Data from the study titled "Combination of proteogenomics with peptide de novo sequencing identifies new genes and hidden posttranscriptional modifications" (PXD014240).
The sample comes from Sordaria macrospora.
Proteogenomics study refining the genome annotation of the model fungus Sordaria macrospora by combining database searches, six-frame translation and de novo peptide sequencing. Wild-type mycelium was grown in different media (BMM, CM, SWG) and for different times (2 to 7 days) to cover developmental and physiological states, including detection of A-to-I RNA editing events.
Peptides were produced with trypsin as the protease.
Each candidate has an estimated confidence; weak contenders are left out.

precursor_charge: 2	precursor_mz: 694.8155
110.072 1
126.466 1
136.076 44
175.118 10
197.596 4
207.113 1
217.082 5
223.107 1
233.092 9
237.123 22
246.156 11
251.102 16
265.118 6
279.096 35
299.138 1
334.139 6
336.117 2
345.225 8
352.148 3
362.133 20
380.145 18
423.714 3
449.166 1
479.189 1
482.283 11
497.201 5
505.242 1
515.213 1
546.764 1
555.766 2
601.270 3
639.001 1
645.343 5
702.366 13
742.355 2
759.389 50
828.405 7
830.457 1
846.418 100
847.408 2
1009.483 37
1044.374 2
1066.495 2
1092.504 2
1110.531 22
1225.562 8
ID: YDTYSGGYHVAR - high
Modified residues: none | Theoretical neutral mass: 1387.6157 Da | Precursor mass error: +0.6 ppm | Intensity explained: 91% | Backbone bonds with an ion: 11 of 11 | From protein: AB hydrolase-1 domain-containing protein (SMACR_09322, A0A8S8ZMF7) | Location: 207-218 | Protein's organism: Sordaria macrospora | Observed mass: 1387.616 Da
Identified fragments:
Imm-H 110.072
Imm-Y 136.076
y1 175.118
internal-DT 217.082
internal-TY-CO 237.123
y2 246.156
a2 251.102
internal-TY 265.118
b2 279.096
y3 345.225
a3 352.148
b3-H2O 362.133
b3 380.145
y8++ 423.714
y4 482.283
y9++ 505.242
y10-H2O++ 546.764
y10++ 555.766
y5 645.343
y6 702.366
y7-NH3 742.355
y7 759.389
y8-H2O 828.405
y8 846.418
y9 1009.483
y10 1110.531
y11 1225.562